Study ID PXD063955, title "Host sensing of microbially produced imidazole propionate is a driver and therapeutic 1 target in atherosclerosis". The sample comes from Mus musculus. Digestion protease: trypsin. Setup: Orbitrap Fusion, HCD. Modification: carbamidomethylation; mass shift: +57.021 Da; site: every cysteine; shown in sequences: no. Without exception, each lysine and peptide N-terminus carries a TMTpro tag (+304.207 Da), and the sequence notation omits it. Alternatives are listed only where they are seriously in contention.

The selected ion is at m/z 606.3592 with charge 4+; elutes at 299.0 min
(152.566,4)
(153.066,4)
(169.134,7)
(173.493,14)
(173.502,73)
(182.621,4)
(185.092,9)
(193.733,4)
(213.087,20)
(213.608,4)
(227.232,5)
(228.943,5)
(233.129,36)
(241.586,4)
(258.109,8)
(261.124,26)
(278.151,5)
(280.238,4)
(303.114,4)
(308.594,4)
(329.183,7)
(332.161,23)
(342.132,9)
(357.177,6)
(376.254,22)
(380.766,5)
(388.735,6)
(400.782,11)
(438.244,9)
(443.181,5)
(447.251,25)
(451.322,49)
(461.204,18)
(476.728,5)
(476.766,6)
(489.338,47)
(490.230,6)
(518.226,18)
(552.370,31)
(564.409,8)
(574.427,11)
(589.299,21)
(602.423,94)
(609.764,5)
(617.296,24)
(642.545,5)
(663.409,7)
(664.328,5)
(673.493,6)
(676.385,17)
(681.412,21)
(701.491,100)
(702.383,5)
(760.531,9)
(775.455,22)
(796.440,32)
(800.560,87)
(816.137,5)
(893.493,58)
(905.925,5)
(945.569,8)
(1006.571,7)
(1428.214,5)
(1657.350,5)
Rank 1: ALIVVPYAEGVIPDETK [99%]
Theoretical neutral mass: 2421.4016 Da
Precursor mass error: +2.5 ppm
Explained intensity: 72%
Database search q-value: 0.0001
Measured neutral mass: 2421.408 Da
Assigned peaks: {"int PD-CO": 185.092, "int PD": 213.087, "int PY-CO": 233.129, "int AEG": 258.109, "int PY": 261.124, "int PYA": 332.161, "int PDE": 342.132, "int AEGV": 357.177, "b1": 376.254, "y5-H2O 2+": 438.244, "int PDET": 443.181, "y5 2+": 447.251, "y1": 451.322, "int PYAE": 461.204, "b2": 489.338, "int PYAEG": 518.226, "y2": 552.370, "a3": 574.427, "b3": 602.423, "int PYAEGV": 617.296, "y3-H2O": 663.409, "a4": 673.493, "y3": 681.412, "b4": 701.491, "y4": 796.440, "b5": 800.560, "y5": 893.493, "y6": 1006.571}